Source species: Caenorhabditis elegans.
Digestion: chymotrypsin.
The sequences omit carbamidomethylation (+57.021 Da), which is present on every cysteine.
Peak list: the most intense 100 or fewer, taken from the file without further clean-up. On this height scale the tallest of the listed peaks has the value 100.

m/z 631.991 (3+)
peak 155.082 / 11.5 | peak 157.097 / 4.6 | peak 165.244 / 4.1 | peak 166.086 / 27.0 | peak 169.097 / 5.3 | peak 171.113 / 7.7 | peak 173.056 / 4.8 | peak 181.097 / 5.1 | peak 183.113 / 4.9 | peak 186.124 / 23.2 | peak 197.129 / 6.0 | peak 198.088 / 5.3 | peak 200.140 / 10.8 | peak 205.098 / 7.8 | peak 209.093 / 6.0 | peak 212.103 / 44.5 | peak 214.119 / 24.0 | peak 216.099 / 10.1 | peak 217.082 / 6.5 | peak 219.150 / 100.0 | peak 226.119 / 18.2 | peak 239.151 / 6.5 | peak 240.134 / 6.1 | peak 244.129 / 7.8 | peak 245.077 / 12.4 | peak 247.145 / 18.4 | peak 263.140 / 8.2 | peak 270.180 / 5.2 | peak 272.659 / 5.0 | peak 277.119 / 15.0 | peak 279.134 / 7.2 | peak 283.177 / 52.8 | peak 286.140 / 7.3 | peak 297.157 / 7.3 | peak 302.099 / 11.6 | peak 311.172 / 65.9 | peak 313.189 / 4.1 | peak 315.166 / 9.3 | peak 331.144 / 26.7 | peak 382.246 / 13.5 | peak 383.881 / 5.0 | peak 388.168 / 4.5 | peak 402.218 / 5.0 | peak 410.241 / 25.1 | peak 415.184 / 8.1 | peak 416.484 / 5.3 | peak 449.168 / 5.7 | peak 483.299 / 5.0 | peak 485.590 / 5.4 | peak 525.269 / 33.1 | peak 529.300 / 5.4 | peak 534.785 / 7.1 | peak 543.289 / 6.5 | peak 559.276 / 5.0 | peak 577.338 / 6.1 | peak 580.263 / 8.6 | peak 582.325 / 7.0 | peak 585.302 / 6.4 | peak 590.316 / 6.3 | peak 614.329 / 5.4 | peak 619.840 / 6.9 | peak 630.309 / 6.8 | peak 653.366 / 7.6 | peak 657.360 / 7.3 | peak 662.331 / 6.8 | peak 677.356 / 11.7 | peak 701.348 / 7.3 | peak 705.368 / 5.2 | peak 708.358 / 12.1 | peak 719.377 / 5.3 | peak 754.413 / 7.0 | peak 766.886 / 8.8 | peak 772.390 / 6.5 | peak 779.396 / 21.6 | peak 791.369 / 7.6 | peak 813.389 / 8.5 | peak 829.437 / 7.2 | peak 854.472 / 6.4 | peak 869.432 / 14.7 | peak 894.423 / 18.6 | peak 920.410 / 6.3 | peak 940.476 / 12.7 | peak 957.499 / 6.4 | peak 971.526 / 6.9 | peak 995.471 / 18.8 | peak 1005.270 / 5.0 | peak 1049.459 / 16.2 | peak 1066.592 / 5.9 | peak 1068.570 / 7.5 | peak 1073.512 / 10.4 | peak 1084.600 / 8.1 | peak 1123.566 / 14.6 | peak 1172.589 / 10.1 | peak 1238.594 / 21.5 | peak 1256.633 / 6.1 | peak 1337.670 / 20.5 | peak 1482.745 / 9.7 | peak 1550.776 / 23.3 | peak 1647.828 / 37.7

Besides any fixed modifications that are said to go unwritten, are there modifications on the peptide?
None.

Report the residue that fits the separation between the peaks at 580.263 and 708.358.
A residue mass of 128.095, that of lysine (K), matches the observed gap of 128.095.

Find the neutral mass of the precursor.
Multiplying (m/z − 1.00728) by 3 gives a neutral mass of 1892.951 Da.

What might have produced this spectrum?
{"VFPGGVVDKTDAKLGDEF": 0.99}

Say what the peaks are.
y(1) = 166.086, internal PGG = 212.103, internal GGV = 214.119, a(2) = 219.150, b(2) = 247.145, y(2)-H2O = 277.119, internal LGD = 286.140, internal GDE = 302.099, internal PGGV = 311.172, internal GGVV = 313.189, internal DAK = 315.166, internal PGGVV = 410.241, internal LGDE = 415.184, y(4)-H2O = 449.168, internal PGGVVD = 525.269, y(5) = 580.263, b(12)-NH3++ = 585.302, y(6) = 708.358, y(15)-H2O++ = 766.886, y(7) = 779.396, y(8) = 894.423, y(9) = 995.471, y(10) = 1123.566, y(11) = 1238.594, y(12) = 1337.670, y(15) = 1550.776, y(16) = 1647.828

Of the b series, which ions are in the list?
b2.

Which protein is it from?
Putative nudix hydrolase 7 (ndx-7, P91148), residues 43 to 60.